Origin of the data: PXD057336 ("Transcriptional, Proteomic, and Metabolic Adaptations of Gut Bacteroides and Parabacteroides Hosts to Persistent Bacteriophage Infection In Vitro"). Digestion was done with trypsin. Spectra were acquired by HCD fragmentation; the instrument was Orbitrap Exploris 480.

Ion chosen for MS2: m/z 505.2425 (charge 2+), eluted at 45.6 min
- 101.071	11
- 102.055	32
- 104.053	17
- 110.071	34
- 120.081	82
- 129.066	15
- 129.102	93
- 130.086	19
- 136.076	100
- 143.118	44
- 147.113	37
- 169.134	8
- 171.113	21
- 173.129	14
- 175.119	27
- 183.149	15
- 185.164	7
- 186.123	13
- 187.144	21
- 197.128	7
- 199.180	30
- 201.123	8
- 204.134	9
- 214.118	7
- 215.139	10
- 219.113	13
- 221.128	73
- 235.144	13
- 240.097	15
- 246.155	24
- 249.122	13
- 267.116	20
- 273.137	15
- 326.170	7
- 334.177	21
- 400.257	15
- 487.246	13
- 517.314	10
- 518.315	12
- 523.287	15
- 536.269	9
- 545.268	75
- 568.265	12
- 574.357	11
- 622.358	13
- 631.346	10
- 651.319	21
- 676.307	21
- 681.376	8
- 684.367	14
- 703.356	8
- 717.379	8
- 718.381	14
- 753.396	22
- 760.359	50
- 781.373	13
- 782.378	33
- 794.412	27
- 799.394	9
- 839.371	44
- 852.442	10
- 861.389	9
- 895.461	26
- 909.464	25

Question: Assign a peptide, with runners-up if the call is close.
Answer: AVYMPSDAR
Conf.: 99%

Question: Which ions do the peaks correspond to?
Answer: imm. M = 104.053; imm. Y = 136.076; a(2) = 143.118; b(2) = 171.113; y(1) = 175.119; y(2) = 246.155; y(5)^2 = 273.137; b(3) = 334.177; y(5) = 545.268; y(6) = 676.307; y(7) = 839.371

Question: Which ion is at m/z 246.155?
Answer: That peak, m/z 246.155, is y(2): the last 2 residues (AR), charge 1+.

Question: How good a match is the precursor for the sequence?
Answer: The mass error is +0.6 ppm, as the calculated m/z is 505.2422.

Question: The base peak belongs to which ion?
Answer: m/z 136.076 is imm. Y: the immonium ion of tyrosine.